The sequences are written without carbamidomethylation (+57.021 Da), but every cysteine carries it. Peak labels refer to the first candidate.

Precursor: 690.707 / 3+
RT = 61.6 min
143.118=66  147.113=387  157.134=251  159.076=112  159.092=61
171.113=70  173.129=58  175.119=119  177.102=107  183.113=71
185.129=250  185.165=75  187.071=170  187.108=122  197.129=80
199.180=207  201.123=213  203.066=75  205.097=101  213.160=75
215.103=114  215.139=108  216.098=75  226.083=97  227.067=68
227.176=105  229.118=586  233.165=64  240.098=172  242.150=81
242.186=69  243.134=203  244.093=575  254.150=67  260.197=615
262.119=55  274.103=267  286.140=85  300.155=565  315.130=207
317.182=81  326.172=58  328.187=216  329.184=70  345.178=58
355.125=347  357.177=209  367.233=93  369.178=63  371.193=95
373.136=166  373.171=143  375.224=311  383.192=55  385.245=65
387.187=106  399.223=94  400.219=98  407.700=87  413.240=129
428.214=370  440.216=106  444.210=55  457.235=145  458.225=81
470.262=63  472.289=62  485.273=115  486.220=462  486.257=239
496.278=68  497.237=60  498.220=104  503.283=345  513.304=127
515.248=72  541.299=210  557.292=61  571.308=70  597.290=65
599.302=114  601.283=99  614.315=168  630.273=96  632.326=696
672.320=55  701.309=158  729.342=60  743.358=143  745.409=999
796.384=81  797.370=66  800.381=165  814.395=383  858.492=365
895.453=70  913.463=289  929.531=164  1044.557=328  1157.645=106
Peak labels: 147.113 [y1], 260.197 [y2], 375.224 [y3], 503.283 [y4], 632.326 [y5], 745.409 [y6], 858.492 [y7], 929.531 [y8], 1044.557 [y9], 1157.645 [y10], 185.129 [b2], 300.155 [b3], 428.214 [b4], 541.299 [b5], 743.358 [b7], 814.395 [b8], 913.463 [b9], 242.186 [y2-H2O], 485.273 [y4-H2O], 486.257 [y4-NH3], 614.315 [y5-H2O], 796.384 [b8-H2O], 797.370 [b8-NH3], 895.453 [b9-H2O], 157.134 [a2], 400.219 [a4], 513.304 [a5], 143.118 [int(AV-CO)], 159.076 [int(AD-CO)], 171.113 [int(AV)], 173.129 [int(IS-CO)], 183.113 [int(IS-H2O)], 185.165 [int(VL-CO)], 187.071 [int(AD)], 199.180 [int(IL-CO)], 201.123 [int(IS)], 203.066 [int(SD)], 213.160 [int(VL)], 215.139 [int(LE-CO)], 216.098 [int(DQ-CO)], 227.176 [int(IL)], 229.118 [int(LD)], 242.150 [int(QI)], 243.134 [int(LE)], 244.093 [int(DQ)], 274.103 [int(SDA)], 286.140 [int(DAV)], 315.130 [int(ADQ)], 328.187 [int(VLD)], 329.184 [int(QIS)], 355.125 [int(EQD-H2O)], 357.177 [int(DQI)], 371.193 [int(LEQ)], 373.136 [int(EQD)], 373.171 [int(SDAV)], 387.187 [int(ISDA)], 399.223 [int(DAVL)], 413.240 [int(LDAI)], 444.210 [int(DQIS)], 486.220 [int(LEQD)]
Sequences that fit:
#1 IADQISDAVLDAILEQDIK [99%]
Molecular formula: C90H152N22O33 | Matched intensity: 79% | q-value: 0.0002 | Residues whose order the peaks leave open: I1-A2, S6-D7

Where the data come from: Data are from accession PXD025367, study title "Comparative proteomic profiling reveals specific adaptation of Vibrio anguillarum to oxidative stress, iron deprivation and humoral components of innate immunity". The sample originates from Vibrio anguillarum. Digestion of the proteins employed trypsin. Measured on Q Exactive (HCD).